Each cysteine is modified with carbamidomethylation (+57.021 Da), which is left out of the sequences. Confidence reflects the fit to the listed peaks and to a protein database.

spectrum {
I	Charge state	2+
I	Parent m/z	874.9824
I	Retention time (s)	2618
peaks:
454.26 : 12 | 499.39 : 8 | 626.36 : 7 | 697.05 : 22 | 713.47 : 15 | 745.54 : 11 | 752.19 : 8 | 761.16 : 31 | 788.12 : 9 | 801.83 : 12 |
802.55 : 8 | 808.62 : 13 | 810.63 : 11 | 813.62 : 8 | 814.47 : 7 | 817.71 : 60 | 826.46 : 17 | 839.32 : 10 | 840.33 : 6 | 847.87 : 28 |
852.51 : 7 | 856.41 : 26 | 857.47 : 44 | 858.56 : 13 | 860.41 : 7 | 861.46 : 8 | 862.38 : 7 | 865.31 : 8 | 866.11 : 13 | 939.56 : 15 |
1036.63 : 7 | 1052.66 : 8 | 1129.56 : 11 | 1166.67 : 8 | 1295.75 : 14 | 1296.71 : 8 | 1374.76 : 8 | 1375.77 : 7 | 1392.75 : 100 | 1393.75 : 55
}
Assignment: DLKPENLLLSGDGHLK, 99%
PTMs: none
Molecular formula: C77H129N21O25
Monoisotopic mass: 1747.9468 Da
Intensity explained: 64%
Source protein: non-specific serine/threonine protein kinase (CHLRE_11g467568v5, A0A2K3D7A2)
Species: Chlamydomonas reinhardtii
Assigned peaks: 626.36 = y6 | 713.47 = y7 | 826.46 = y8 | 939.56 = y9 | 1052.66 = y10 | 1166.67 = y11 | 1392.75 = y13 | 697.05 = y13^2 | 761.16 = y14^2 | 817.71 = y15^2 | 810.63 = b7 | 1036.63 = b9 | 745.54 = b14^2 | 1374.76 = y13-H2O | 752.19 = y14-H2O^2 | 808.62 = y15-H2O^2 | 454.26 = y4 or b4 | 1295.75 = y12 or b12 | 866.11 = p-H2O^2 | 1393.75 = y13 iso1

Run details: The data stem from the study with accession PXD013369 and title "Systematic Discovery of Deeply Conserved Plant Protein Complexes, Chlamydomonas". Sample: Chlamydomonas reinhardtii. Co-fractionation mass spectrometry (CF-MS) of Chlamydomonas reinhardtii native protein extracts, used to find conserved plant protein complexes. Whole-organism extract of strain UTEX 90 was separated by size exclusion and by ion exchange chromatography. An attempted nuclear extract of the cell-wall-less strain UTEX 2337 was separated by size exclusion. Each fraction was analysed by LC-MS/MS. Sample conditions: run type: fraction series; material: whole cells; fraction: 50. Digest: trypsin. Precursors were fragmented using CID. Expect fragment mass errors of up to 0.5 m/z.